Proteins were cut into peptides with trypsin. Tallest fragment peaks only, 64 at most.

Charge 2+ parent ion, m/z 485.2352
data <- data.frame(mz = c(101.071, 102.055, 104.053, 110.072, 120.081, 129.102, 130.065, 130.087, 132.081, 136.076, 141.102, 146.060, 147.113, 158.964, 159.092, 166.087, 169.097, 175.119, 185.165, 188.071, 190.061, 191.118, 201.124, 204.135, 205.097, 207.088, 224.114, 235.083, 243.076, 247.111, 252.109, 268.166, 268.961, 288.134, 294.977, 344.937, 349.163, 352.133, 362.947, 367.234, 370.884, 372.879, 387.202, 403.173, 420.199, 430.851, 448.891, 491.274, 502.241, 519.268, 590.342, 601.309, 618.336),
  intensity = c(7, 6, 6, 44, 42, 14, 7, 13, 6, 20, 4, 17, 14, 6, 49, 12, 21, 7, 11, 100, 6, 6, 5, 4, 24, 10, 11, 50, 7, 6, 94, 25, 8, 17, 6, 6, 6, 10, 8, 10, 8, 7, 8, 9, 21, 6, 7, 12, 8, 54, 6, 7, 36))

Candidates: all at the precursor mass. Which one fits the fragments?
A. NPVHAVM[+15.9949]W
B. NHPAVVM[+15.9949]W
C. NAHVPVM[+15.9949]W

Answer: B, NHPAVVM[+15.9949]W.

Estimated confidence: 99%
Peak annotations:
ion	m/z
y1+	205.097
y2+	352.133
b2+	252.109
b3+	349.163
b4+	420.199
b5+	519.268
b6+	618.336
y2-CH4SO+	288.134
y3-CH4SO+	387.202
b2-NH3+	235.083
b4-NH3+	403.173
b5-NH3+	502.241
b6-NH3+	601.309
a2+	224.114
a5+	491.274
a6+	590.342
int(PA-CO)	141.102
int(PA)	169.097
int(VM[+15.9949])	247.111
int(PAV)	268.166
int(PAVV)	367.234
imm M	104.053
imm H	110.072
imm W	159.092